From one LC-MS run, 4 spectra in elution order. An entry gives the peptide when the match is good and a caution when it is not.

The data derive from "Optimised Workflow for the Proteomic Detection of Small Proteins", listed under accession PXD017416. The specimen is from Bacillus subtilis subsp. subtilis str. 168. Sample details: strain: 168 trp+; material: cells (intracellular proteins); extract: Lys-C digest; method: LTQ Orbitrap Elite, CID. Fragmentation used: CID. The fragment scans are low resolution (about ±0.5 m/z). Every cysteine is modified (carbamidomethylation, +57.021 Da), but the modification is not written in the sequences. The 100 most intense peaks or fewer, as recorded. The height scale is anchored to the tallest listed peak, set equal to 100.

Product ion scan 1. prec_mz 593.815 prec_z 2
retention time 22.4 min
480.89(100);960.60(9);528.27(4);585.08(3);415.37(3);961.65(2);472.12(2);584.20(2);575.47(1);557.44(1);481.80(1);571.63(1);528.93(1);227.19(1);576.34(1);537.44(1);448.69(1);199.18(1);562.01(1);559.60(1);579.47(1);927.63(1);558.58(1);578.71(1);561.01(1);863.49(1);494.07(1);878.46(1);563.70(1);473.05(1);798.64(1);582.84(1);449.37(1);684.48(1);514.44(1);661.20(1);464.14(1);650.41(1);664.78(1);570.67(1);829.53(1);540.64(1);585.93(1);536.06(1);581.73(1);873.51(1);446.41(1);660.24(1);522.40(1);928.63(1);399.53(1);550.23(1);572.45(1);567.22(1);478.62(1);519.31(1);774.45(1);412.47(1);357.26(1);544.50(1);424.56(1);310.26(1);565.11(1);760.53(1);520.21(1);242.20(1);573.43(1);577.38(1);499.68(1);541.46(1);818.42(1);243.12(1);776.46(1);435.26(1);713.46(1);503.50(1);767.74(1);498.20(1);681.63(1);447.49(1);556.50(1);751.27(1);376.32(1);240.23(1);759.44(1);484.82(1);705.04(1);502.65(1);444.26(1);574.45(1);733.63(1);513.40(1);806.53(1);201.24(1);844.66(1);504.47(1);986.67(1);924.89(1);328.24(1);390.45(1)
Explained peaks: 960.60: y9 | 480.89: y9^2 | 585.08: prec-H2O^2 | 961.65: y9 iso1
Candidate sequences:
1) LLPGRM(+15.99)GGEQI, probability 0.75
2) none of these, probability 0.25
Precursor neutral mass: 1185.615 Da

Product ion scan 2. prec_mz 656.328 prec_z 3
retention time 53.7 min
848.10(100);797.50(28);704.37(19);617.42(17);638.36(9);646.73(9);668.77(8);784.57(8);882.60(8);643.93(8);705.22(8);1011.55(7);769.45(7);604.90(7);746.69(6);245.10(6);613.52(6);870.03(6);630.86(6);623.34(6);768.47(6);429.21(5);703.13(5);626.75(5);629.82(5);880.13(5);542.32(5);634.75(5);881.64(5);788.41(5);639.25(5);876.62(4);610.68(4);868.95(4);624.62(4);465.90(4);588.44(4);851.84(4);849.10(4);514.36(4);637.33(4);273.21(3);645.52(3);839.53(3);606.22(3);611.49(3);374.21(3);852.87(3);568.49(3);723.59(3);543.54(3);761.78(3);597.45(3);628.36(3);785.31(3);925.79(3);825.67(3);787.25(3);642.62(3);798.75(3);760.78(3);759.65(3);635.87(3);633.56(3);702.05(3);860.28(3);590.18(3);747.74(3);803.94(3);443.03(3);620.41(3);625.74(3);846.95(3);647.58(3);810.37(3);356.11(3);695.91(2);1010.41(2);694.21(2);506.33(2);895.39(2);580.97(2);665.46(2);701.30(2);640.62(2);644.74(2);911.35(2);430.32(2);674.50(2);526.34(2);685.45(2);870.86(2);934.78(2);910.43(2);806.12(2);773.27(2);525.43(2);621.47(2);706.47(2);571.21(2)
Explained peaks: 590.18: y5 | 668.77: y11^2 | 704.37: y12^2 | 797.50: y13^2 | 848.10: y14^2 | 273.21: b2 | 374.21: b3
Candidate sequences:
1) (+26.02)-VFTWAQYDRIAEEQGK, probability 0.85
2) none of these, probability 0.15
Modified residues: an acetaldehyde adduct on the N-terminus; Bonds covered: 5 of 15; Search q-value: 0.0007; Precursor neutral mass: 1965.962 Da

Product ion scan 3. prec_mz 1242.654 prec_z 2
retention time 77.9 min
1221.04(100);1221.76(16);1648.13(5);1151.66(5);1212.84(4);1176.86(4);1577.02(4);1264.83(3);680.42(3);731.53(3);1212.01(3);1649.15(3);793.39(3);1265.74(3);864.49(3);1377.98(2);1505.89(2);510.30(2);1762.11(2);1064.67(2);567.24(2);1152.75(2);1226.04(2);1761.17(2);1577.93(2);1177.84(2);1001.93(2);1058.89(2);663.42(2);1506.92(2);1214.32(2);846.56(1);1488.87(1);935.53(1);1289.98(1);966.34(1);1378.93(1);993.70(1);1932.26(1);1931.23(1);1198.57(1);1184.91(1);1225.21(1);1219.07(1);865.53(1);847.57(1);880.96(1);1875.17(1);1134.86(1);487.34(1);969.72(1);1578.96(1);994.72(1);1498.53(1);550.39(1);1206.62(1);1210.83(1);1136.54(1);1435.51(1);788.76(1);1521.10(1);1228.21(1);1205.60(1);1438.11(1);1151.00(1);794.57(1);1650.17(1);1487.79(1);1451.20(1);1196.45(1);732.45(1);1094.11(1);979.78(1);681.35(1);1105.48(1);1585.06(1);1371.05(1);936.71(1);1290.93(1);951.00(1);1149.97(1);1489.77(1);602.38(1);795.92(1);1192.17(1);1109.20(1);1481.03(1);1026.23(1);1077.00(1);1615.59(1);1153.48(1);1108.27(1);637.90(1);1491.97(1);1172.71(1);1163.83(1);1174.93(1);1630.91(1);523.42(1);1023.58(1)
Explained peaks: nothing assigned
Candidate sequences: none found
Precursor neutral mass: 2483.293 Da

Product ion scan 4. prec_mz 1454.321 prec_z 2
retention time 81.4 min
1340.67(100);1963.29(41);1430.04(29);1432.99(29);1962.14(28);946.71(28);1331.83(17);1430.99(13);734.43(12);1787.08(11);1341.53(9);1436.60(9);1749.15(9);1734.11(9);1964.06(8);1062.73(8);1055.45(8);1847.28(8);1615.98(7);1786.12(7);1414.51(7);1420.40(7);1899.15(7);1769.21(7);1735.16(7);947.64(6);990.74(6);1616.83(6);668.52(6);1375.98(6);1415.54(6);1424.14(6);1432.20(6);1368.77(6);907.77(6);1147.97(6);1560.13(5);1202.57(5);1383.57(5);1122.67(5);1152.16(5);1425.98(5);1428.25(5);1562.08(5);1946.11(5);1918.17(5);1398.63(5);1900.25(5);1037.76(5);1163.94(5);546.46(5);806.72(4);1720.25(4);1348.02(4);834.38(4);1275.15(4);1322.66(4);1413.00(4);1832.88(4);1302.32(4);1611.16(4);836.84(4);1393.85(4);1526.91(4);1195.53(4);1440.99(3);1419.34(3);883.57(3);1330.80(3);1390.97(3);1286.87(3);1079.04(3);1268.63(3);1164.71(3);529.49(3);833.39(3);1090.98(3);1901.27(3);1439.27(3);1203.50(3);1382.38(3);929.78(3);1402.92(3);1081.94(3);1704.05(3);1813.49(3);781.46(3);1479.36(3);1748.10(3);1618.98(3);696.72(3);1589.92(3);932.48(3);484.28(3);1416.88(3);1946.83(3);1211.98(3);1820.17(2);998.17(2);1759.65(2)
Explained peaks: nothing assigned
Candidate sequences: none found
Precursor neutral mass: 2906.627 Da